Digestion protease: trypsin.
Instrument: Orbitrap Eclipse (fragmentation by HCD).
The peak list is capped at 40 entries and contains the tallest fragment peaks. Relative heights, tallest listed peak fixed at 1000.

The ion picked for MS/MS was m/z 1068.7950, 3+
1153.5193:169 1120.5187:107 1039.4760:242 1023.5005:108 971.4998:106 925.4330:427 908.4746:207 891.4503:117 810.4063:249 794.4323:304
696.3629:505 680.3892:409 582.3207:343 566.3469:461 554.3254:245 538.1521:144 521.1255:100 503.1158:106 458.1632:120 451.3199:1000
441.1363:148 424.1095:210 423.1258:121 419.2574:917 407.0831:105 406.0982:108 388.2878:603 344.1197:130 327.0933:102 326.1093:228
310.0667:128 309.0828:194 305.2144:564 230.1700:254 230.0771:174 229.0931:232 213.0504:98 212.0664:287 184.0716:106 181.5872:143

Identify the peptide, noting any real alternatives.
(tmtpro)-NYNNDNNNDNNDNNNNDNNNDK(tmtpro)
How sure: high
Other contenders: nothing close

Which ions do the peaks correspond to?
451.3199: y1
419.2574: b1
305.2144: whole tag
696.3629: b3
566.3469: y2
925.4330: b5
680.3892: y3
582.3207: b2
794.4323: y4
810.4063: b4
554.3254: a2
1039.4760: b6
229.0931: internal-NN
908.4746: y5
230.0771: internal-ND
1153.5193: b7
344.1197: internal-NND
458.1632: internal-NNDN
891.4503: y5-NH3
1023.5005: y6
1120.5187: y7-NH3

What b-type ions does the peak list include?
b1, b2, b3, b4, b5, b6 and b7.

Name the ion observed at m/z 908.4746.
Identity of m/z 908.4746: y5 - the last 5 residues (NNNDK), charge 1+.

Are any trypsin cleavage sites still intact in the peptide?
No site was missed.

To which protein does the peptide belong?
Uncharacterized protein (PF3D7_0704300, A0A143ZVW7), residues 825 to 846.